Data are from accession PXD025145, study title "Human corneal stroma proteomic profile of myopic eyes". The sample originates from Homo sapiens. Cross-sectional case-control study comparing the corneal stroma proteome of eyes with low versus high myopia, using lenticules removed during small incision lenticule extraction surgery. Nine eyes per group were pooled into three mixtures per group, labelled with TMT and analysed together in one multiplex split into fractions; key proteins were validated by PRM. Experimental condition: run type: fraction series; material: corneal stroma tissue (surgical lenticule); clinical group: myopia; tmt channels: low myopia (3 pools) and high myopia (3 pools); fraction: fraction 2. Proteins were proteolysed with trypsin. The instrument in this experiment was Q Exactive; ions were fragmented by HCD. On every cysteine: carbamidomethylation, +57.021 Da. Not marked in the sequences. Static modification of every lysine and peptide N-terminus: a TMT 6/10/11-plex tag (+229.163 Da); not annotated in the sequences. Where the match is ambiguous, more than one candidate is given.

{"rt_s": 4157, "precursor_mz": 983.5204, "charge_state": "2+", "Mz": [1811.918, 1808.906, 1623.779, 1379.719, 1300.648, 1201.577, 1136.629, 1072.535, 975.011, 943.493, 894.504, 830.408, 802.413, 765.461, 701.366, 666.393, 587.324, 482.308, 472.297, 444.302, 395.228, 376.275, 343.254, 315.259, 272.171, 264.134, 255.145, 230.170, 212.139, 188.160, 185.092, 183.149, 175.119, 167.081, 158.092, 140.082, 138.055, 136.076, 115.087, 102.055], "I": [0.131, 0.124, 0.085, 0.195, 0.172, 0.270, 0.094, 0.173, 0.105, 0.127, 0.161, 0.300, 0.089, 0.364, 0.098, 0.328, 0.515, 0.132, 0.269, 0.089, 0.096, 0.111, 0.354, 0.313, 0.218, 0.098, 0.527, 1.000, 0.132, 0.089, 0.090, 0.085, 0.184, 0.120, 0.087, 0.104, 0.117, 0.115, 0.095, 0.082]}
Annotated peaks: 175.12: y1, 272.17: y2, 482.31: y4, 666.39: y6, 765.46: y7, 894.50: y8, 1136.63: y10, 1379.72: y12, 1623.78: y14, 343.25: b1, 472.30: b2, 587.32: b3, 701.37: b4, 830.41: b5, 943.49: b6, 1072.54: b7, 1201.58: b8, 1300.65: b9, 158.09: y1-NH3, 255.15: y2-NH3, 315.26: a1, 444.30: a2, 802.41: a5, 975.01: precursor-NH3²⁺, 167.08: PS-H2O internal, 185.09: PS internal, 395.23: PSPL internal, 102.06: E immonium, 230.17: whole tag
Top candidate: LEDNELEEVPSPLPR - 99%
Modified residues: only the fixed ones | Chemical formula: C83[13C]4H141N20[15N]O30 | Calculated mass: 1965.0258 Da | Precursor mass error: +0.2 ppm | Cleavages seen: 12 of 14 | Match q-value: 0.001 | Protein match: Keratocan (KERA, O60938) | Species: Homo sapiens | Measured neutral mass: 1965.026 Da | Specificity: one end was not made by the enzyme